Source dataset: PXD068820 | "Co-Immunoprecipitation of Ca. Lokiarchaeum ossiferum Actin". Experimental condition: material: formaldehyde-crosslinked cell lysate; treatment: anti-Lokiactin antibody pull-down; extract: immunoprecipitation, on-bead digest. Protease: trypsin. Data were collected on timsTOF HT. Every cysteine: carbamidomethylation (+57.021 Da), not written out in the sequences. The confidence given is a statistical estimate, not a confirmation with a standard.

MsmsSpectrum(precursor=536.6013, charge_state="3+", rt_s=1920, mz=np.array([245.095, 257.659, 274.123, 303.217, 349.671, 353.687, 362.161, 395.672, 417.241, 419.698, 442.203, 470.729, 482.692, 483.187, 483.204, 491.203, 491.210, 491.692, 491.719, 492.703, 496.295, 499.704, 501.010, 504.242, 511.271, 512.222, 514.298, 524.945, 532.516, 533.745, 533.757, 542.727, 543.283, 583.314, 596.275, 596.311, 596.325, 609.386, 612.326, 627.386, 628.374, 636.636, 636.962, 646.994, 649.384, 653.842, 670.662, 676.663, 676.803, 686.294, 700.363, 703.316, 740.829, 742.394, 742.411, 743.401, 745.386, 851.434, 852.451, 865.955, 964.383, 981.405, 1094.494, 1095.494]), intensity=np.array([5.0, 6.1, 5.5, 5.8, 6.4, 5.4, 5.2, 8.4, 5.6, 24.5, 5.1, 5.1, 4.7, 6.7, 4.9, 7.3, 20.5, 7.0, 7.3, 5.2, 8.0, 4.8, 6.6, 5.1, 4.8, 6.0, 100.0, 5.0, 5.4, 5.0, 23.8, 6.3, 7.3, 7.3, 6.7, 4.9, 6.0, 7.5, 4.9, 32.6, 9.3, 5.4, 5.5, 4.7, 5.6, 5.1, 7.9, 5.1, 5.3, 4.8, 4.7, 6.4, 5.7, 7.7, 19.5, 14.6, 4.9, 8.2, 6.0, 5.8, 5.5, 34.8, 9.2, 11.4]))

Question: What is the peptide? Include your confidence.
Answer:
1. KREECYDLPEIR - confident

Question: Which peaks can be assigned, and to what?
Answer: 514.298 (y4), 981.405 (b7), 627.386 (y5), 491.210 (b7++), 742.411 (y6), 1095.494 (b8 13C), 1094.494 (b8), 496.295 (y4-H2O), 543.283 (b4), 596.275 (b9++), 703.316 (b5), 417.241 (y3), 964.383 (b7-NH3), 686.294 (b5-NH3), 482.692 (b7-NH3++)

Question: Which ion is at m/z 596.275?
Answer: The annotation at m/z 596.275 is b9++, which stands for the first 9 residues (KREECYDLP), charge 2+.

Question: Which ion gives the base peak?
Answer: Ion y4 is the peak at m/z 514.298: the last 4 residues (PEIR), charge 1+.

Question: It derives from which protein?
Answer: Bifunctional purine biosynthesis protein PurH (NEF87_001437, A0ABY6HNS5), residues 382 to 393.